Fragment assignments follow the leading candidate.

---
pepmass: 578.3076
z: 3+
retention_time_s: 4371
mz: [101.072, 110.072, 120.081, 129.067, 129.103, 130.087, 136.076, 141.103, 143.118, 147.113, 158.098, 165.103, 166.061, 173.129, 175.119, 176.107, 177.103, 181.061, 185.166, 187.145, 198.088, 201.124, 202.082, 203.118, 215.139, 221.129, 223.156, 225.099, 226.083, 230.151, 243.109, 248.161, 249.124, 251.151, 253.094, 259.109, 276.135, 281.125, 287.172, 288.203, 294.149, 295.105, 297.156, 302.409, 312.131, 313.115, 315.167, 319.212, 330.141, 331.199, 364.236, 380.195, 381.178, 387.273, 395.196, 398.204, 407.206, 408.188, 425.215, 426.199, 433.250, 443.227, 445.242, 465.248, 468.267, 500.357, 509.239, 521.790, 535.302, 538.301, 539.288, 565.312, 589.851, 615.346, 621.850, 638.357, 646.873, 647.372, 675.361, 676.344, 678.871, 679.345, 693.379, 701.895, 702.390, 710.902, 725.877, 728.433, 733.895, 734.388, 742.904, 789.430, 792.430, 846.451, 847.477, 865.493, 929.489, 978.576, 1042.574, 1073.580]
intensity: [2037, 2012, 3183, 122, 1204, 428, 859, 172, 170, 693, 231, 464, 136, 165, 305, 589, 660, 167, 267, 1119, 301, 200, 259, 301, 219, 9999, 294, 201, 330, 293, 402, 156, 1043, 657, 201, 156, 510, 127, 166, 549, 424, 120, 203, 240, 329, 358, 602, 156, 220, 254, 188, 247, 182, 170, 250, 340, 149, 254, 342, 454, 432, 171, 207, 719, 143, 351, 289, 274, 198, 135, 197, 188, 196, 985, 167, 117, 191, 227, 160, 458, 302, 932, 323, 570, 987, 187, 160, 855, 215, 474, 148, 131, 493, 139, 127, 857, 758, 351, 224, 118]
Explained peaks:
101.072: imm(Q)
110.072: imm(H)
120.081: imm(F)
129.103: y(1)-H2O+
130.087: y(1)-NH3+
147.113: y(1)+
173.129: int. SL-CO
201.124: int. SL
202.082: int. NS
221.129: a(2)+
223.156: int. IH-CO
230.151: y(2)-CH4SO+
243.109: int. QN
249.124: b(2)+
251.151: int. IH
276.135: int. FQ
294.149: y(2)+
297.156: int. NSL-H2O
312.131: int. QNS-H2O
315.167: int. NSL
330.141: int. QNS
331.199: y(3)-CH4SO+
364.236: int. LIH
395.196: y(3)+
433.250: y(8)-CH4SO++
443.227: int. QNSL
445.242: y(4)-CH4SO+
465.248: y(8)++
509.239: y(4)+
521.790: y(9)++
589.851: y(11)-CH4SO++
615.346: y(6)-CH4SO+
621.850: y(11)++
646.873: y(12)-CH4SO++
647.372: y(12)-CH4SO++ iso1
678.871: y(12)++
679.345: y(6)+
710.902: y(13)-CH4SO++
728.433: y(7)-CH4SO+
733.895: y(13)-H2O++
734.388: y(13)-NH3++
742.904: y(13)++
792.430: y(7)+
865.493: y(8)-CH4SO+
929.489: y(8)+
978.576: y(9)-CH4SO+
1042.574: y(9)+
Putative peptide: TFQNSLIHLGLNTM(ox)K
Match confidence: 99%
Other contenders: n/a
Modified residues: oxidation on M14; Formula: C76H125N21O23S; Mass error: +1.8 ppm; Share of listed intensity explained: 70%; Bonds covered: 11 of 14; Protein match: ATPase family gene 2 protein homolog A (AFG2A, Q8NB90); Position in protein: 62-76; Protein's organism: Homo sapiens; Residues whose order the peaks leave open: T1-F2, S5-L6, G10-L11

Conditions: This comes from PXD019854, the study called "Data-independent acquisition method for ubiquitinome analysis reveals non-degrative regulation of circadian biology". The material is from Homo sapiens. Experimental condition: strain: U2OS; material: cells; treatment: MG132 (proteasome inhibitor); dose: 10 µM; time: 4 h; medium: DMEM with 10% fetal bovine serum; extract: diGly (K-ε-GG) antibody enrichment; fraction: pool P2. Enzyme used for proteolysis: trypsin. MS2 spectra: HCD, acquired on Q Exactive.